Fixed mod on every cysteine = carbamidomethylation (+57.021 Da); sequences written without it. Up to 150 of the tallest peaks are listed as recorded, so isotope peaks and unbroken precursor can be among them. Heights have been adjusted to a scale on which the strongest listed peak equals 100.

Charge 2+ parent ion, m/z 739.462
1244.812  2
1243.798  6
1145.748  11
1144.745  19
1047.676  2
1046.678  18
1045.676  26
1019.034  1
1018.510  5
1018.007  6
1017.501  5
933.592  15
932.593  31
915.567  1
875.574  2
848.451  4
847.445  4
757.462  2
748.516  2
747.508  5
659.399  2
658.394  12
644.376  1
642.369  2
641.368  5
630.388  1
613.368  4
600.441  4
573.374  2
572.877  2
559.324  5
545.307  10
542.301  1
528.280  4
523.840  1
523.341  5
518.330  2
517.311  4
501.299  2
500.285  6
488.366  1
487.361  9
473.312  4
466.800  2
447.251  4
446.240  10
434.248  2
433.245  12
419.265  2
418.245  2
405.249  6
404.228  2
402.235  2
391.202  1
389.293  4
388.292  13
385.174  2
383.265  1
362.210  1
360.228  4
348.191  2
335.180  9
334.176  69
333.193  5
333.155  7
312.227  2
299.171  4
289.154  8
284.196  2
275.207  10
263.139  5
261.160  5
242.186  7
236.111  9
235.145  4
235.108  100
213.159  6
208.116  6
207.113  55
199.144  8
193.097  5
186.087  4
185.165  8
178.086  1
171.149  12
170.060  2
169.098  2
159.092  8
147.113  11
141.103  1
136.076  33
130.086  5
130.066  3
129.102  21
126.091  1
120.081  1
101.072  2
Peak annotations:
147.113: y1 +K
275.207: y2 +K
388.292: y3 +L
487.361: y4 +V
600.441: y5 +L
747.508: y6 +F
875.574: y7 +Q
932.593: y8 +G
466.800: y8++
1045.676: y9 +L
523.341: y9++
1144.745: y10 +V
572.877: y10++
235.108: b2 +AY
334.176: b3 +V
433.245: b4 +V
129.102: y1-H2O
130.086: y1-NH3
915.567: y8-NH3
207.113: a2
405.249: a4
171.149: internal-VV-CO
185.165: internal-VL-CO
186.087: internal-GQ
199.144: internal-VV
213.159: internal-VL
235.145: internal-YV-CO
242.186: internal-LK
261.160: internal-FL
263.139: internal-YV
299.171: internal-LGQ
312.227: internal-VVL
333.155: internal-GQF
360.228: internal-FLV
362.210: internal-YVV
446.240: internal-LGQF
473.312: internal-FLVL
101.072: Q immonium
120.081: F immonium
136.076: Y immonium
208.116: a2 isotope
236.111: b2 isotope
335.180: b3 isotope
389.293: y3 isotope
434.248: b4 isotope
488.366: y4 isotope
523.840: y9++ isotope
573.374: y10++ isotope
748.516: y6 isotope
933.592: y8 isotope
1046.678: y9 isotope
1047.676: y9 2nd isotope
1145.748: y10 isotope
Possible peptides:
1. AYVVLGQFLVLKK	confident
Mods: none
Calculated monoisotopic mass: 1476.9068 Da
Intensity explained: 80%
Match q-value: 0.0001
Taxon: Homo sapiens

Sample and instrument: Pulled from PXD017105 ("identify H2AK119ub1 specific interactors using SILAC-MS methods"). The origin of the sample is Homo sapiens. Sample conditions: strain: HEK293T; material: nuclear extract pull-down; extract: mononucleosome pull-down, in-gel digest; bait: H2AK119ub1 mononucleosome and unmodified H2A mononucleosome mixed. For digestion, trypsin was used. Fragmentation was carried out by HCD, with Q Exactive as the instrument.